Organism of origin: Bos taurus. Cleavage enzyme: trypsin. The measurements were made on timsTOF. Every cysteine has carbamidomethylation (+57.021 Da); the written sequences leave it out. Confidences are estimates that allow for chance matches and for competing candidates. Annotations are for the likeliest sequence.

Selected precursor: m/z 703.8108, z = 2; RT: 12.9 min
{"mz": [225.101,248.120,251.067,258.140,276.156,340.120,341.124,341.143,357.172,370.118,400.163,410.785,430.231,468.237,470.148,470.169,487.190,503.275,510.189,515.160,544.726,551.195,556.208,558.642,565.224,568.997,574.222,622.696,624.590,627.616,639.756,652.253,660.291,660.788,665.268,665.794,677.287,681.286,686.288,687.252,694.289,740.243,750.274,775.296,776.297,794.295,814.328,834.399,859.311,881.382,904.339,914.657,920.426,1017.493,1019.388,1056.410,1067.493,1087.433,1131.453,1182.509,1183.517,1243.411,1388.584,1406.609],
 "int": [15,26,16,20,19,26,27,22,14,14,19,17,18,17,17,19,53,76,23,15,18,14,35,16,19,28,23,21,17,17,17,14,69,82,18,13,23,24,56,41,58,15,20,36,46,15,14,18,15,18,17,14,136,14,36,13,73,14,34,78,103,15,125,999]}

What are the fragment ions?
{"y2 +EK": 276.156, "y4 +NL": 503.275, "y8": 920.426, "y9 +F": 1067.493, "y10 +D": 1182.509, "y11++ +H": 660.291, "b3 +SHD": 340.120, "b4 +F": 487.190, "b5 +S": 574.222, "b7 +NS": 775.296, "b8 +E": 904.339, "b10 +NL": 1131.453, "y2-H2O": 258.140, "b5-H2O": 556.208, "parent": 1406.609, "int(ENL)": 357.172, "y11++ iso1": 660.788, "y10 iso1": 1183.517}

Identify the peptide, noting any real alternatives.
SHDFSNSENLEK
Match confidence: 99%
Runners-up: none found